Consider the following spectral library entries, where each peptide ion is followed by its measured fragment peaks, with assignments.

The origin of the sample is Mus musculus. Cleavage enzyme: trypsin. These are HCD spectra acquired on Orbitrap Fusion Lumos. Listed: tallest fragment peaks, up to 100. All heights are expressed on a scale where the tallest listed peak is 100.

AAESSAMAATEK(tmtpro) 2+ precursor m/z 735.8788
102.055 4 Imm-E
115.087 7 a2
143.082 18 b2
149.112 4
149.120 4
149.129 7
149.138 11
149.148 22
149.158 12
149.167 9
149.176 4
149.185 3
169.097 4
175.090 3
175.119 3
178.053 3
178.256 12
178.266 10
195.076 3
199.071 4
201.087 14
212.103 3
217.082 3
228.098 7 internal-SSA-H2O
230.171 25
246.108 6 internal-SSA
268.092 4
270.109 3 internal-AES-H2O
272.108 4 internal-SAM-H2O
272.124 11 b3
274.122 8 internal-AMA
283.141 7
286.104 6
288.118 7 internal-AES
290.118 3 internal-SAM
298.140 4
299.135 8
305.215 21 tag ion
312.118 3
314.135 6
323.225 3
339.130 4
341.146 4 b4-H2O
343.142 5
343.163 4
348.257 11
352.161 6
357.141 12
359.157 3 b4
361.155 4 internal-SAMA
368.035 3
368.226 3
370.171 5
379.239 10
383.157 4
388.182 4
388.289 7
392.246 8
397.172 4
404.168 3
410.166 4
411.176 4
412.185 4
414.180 4
428.179 7 b5-H2O
434.257 6
448.186 4
451.320 44 y1
454.194 4
458.206 3
474.204 4
481.203 4
499.216 8 b6-H2O
501.215 5
517.226 8 b6
560.222 3
561.370 3
562.355 6 y2-H2O
565.303 6
578.311 11
580.364 28 y2
589.365 7
631.259 3
643.267 18
648.270 3 b7
681.412 56 y3
718.254 100
719.386 3
738.814 3
752.448 47 y4
805.474 4 y5-H2O
823.486 35 y5
824.489 38
936.519 3 y6-H2O
937.519 4
953.505 4
954.531 15 y6
955.530 23
1025.569 9 y7
1113.596 4
Confidence in the match: confident, 99%

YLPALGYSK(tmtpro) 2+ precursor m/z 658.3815
104.104 1
104.107 18
110.071 4
115.087 2
120.081 4
136.076 28 Imm-Y
141.102 29 internal-PA-CO
141.109 1
157.134 3 internal-AL-CO
158.092 1
169.097 76 internal-PA
175.119 5
178.054 2
178.254 6
178.264 15
183.150 1 internal-LP-CO
184.074 30
184.083 2
185.128 2 internal-AL
186.124 5
193.098 1 internal-GY-CO
210.026 3
211.145 2 internal-LP
221.092 2 internal-GY
226.119 4
230.170 11
232.177 1
233.181 1
242.150 3 internal-ALG
244.093 1
248.195 1
249.160 25 a2
254.187 5
277.155 12 b2
282.182 30 internal-LPA
289.155 2
303.169 1
305.215 8 tag ion
311.208 3
317.223 1
318.145 2
323.225 6
332.161 3
334.177 2 internal-LGY
339.203 11 internal-PALG
367.270 2
370.718 1 y4-H2O 2+
374.207 4 b3
377.219 2
380.232 1
388.288 6
389.182 4
404.283 2
417.249 6 a4
418.299 2
436.264 1 y5 2+
445.246 9 b4
450.318 2
451.321 36 y1
457.246 1
474.272 13
486.226 2
502.267 5 internal-PALGY
511.304 3 y7-H2O 2+
520.309 18 y7 2+
530.336 2
537.350 2
538.353 70 y2
544.288 3
548.337 1
576.851 2 y8 2+
580.358 1
615.352 2 b6
640.238 21
683.406 1 y3-H2O
701.417 31 y3
740.427 3 y4-H2O
750.386 1
757.437 2
758.438 100 y4
758.499 2
759.471 1
799.441 1
846.955 1
865.474 1
871.523 41 y5
879.472 2
882.483 3
886.479 2
908.023 2
908.528 3
909.039 4
909.527 4
912.527 1
942.559 14 y6
1039.611 13 y7
1155.654 1
1158.661 2
1160.692 1
1161.677 2
Confidence in the match: confident, 99%